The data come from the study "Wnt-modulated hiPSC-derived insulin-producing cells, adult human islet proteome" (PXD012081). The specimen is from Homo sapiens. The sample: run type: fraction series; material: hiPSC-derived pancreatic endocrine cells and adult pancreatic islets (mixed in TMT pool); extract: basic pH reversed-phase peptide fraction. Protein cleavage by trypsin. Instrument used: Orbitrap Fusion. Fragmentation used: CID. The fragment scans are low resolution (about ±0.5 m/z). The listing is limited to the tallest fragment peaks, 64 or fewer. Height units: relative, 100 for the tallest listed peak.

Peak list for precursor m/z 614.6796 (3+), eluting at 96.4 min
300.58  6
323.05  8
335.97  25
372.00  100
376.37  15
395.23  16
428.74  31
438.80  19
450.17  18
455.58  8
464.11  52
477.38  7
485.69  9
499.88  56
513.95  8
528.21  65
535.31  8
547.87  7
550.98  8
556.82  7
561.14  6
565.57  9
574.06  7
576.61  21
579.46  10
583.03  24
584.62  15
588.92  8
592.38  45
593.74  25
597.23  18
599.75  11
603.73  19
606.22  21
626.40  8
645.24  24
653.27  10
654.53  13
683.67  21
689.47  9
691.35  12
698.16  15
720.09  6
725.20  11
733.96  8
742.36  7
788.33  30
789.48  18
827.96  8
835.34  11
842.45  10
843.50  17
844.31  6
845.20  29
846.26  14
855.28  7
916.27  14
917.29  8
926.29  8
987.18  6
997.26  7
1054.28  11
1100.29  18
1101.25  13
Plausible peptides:
* [TMT6plex]-RLQDLAAGPVGSLC[Carbamidomethyl]R (0.99)
Molecular formula: C75[13C]4H137N24[15N]O23S; Monoisotopic mass: 1841.0144 Da; Mass error: +1.4 ppm; Explained intensity: 51%; Cleavages seen: 9 of 14; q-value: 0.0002; Observed mass: 1841.017 Da
Identified fragments: 372.00: b4 2+, 528.21: b8 2+, 464.11: b6 2+, 592.38: y5, 428.74: b5 2+, 788.33: y7, 845.20: y8, 576.61: b9 2+, 789.48: y7 isotope, 1100.29: y11, 698.16: b12 2+, 846.26: y8 isotope, 916.27: y9, 654.53: b11 2+, 1101.25: y11 isotope, 691.35: y6, 725.20: b4-NH3, 917.29: y9 isotope, 535.31: y4, 926.29: b6, 550.98: y11 2+, 574.06: y5-H2O, 855.28: b5, 742.36: b4, 987.18: y10